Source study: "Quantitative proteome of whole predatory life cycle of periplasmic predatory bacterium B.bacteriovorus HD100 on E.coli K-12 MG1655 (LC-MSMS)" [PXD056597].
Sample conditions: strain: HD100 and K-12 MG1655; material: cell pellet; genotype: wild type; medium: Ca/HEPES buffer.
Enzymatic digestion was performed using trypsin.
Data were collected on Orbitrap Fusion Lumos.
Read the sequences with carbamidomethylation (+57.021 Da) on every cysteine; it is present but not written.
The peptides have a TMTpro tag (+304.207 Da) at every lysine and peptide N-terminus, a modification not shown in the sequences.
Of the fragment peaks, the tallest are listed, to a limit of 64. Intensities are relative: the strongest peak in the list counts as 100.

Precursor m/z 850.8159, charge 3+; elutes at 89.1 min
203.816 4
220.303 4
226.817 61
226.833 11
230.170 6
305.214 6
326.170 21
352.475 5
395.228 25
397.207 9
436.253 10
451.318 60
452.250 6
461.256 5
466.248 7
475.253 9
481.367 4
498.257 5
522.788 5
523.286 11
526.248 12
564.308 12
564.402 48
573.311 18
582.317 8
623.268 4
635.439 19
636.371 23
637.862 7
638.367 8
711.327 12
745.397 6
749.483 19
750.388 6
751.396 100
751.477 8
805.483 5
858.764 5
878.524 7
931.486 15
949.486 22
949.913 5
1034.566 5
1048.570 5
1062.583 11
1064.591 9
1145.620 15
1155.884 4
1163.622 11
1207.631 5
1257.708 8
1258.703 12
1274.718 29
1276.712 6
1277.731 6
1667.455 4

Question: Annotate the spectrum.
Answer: 305.214 (tag ion) | 326.170 (int IDP) | 397.207 (int PLDA) | 436.253 (b1) | 451.318 (y1) | 523.286 (b2) | 526.248 (int PLDAE) | 564.402 (y2) | 635.439 (y3) | 636.371 (b3) | 637.862 (y9^2) | 638.367 (y9^2 isotope) | 749.483 (y4) | 751.396 (b4) | 878.524 (y5) | 931.486 (b6-H2O) | 949.486 (b6) | 1062.583 (b7) | 1064.591 (y7) | 1145.620 (b8-H2O) | 1163.622 (b8) | 1257.708 (y9-NH3) | 1258.703 (b9-H2O) | 1274.718 (y9) | 1276.712 (b9)

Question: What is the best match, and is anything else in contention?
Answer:
1. MSIDPTLTLPLDAENALK - 99%

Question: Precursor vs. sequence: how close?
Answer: We calculate m/z 850.8163, so the error is -0.5 ppm.

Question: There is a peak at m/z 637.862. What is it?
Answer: You are looking at y9^2 at m/z 637.862, which corresponds to the last 9 residues (PLDAENALK), charge 2+.

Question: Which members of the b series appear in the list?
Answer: b1, b2, b3, b4, b6, b7, b8 and b9.